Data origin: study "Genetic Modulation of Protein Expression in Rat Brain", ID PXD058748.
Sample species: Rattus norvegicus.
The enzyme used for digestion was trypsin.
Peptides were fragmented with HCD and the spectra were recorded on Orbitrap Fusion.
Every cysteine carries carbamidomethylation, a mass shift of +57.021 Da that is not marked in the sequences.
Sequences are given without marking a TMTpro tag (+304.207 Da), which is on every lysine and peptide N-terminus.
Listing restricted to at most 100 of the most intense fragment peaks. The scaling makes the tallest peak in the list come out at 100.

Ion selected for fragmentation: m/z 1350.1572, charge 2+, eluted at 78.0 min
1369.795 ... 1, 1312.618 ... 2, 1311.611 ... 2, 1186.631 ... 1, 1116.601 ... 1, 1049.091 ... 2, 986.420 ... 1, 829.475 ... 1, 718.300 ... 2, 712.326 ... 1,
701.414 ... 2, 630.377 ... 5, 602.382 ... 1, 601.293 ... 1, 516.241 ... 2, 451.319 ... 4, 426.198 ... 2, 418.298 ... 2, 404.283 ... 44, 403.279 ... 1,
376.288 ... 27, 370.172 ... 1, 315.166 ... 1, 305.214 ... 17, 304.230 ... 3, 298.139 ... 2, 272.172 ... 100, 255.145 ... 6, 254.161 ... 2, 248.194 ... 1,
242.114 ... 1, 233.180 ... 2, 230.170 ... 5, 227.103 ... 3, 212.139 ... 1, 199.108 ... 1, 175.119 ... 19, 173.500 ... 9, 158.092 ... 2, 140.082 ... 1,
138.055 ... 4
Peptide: VPEAQTGQASDYGLFLSDEDPR [fairly high, 90%]
Intensity explained: 85%
Backbone bonds with an ion: 10 of 21
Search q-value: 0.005
Protein match: Talin 2 (Tln2, D3ZA84)
Protein positions: 40-61
Protein's organism: Rattus norvegicus
Residues the ladder does not order: P2-E3, T6-A9, S10-D11, Y12-L16, S17-D18, E19-D20
Ions assigned:
272.172 → y2
404.283 → b1
376.288 → a1
175.119 → y1
305.214 → intact tag
255.145 → y2-NH3
630.377 → b3
227.103 → int PE
158.092 → y1-NH3
701.414 → b4
426.198 → int PEAQ
1312.618 → y11 13C
254.161 → y2-H2O
298.139 → int PEA
1311.611 → y11
516.241 → y4
718.300 → y6
602.382 → a3
370.172 → y3-NH3
199.108 → int PE-CO
829.475 → b5
1186.631 → b9